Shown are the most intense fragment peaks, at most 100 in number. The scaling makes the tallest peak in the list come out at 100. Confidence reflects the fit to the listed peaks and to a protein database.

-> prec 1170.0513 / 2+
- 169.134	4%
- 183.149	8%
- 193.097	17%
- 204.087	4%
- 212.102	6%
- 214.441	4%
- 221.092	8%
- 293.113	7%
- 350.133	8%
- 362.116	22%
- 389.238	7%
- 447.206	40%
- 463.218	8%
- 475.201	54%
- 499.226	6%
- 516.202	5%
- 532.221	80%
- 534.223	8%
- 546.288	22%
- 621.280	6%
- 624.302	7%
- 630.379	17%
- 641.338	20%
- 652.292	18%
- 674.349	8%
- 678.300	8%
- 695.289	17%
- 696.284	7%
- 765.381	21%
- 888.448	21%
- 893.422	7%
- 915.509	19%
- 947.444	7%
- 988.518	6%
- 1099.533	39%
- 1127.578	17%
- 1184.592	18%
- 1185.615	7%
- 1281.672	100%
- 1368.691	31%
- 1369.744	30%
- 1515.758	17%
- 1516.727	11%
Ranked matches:
1. C[Pyro-carbamidomethyl]FAIGYEFSPGPDEGVIQLEK, 70%
Neutral mass: 2338.088 Da
What each peak is: 389.238 y3, 630.379 y5, 915.509 y8, 1127.578 y10, 1281.672 y12, 641.338 y12 2+, 1368.691 y13, 1515.758 y14, 362.116 b3, 475.201 b4, 532.221 b5, 695.289 b6, 447.206 a4, 193.097 int GY-CO, 221.092 int GY, 293.113 int YE, 350.133 int GYE, 463.218 int IGYE

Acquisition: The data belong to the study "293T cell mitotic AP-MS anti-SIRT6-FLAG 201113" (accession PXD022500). Derived from Homo sapiens. Recorded for this sample: strain: HEK293T; material: cells; treatment: paclitaxel (mitotic arrest); time: mitosis; medium: DMEM with 10% fetal bovine serum; extract: anti-FLAG immunoprecipitation, in-gel digest. The peptides come from proteins digested with trypsin. Fragment spectra were generated by HCD and measured on Q Exactive HF.